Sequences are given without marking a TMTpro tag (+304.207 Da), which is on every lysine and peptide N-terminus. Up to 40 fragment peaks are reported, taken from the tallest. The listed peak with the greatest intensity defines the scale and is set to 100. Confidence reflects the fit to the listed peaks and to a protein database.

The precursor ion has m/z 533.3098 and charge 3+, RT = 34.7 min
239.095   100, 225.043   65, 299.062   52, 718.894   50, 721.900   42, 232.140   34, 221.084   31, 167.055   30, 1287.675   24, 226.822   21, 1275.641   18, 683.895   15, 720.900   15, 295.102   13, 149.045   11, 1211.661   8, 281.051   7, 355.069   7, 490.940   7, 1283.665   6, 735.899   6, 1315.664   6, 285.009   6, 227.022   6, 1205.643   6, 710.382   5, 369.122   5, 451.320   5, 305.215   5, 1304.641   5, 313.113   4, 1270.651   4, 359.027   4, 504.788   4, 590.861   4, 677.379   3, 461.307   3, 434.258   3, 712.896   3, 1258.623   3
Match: GVESAKADGR
Posterior probability: 0.90
Formula: C55[13C]14H118N16[15N]4O22 | Theoretical neutral mass: 1596.9081 Da | Precursor error: -0.3 ppm | Explained intensity: 11% | Bond coverage: 5 of 9 | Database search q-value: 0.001 | Protein match: Transcription factor CBF/NF-Y/archaeal histone domain-containing protein (Bd0055, Q6MRM1) | Organism: Bdellovibrio bacteriovorus | Measured neutral mass: 1596.908 Da
Labelled peaks: 232.140 (y2), 305.215 (intact tag), 461.307 (b2), 504.788 (y7++), 590.861 (b6++), 677.379 (b4), 683.895 (b8++)

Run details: This sample is of Bdellovibrio bacteriovorus HD100 origin. Conditions of this sample: strain: HD100 and K-12 MG1655; material: cell pellet; genotype: wild type; medium: Ca/HEPES buffer. Proteolysis: trypsin. Instrument: Orbitrap Fusion Lumos.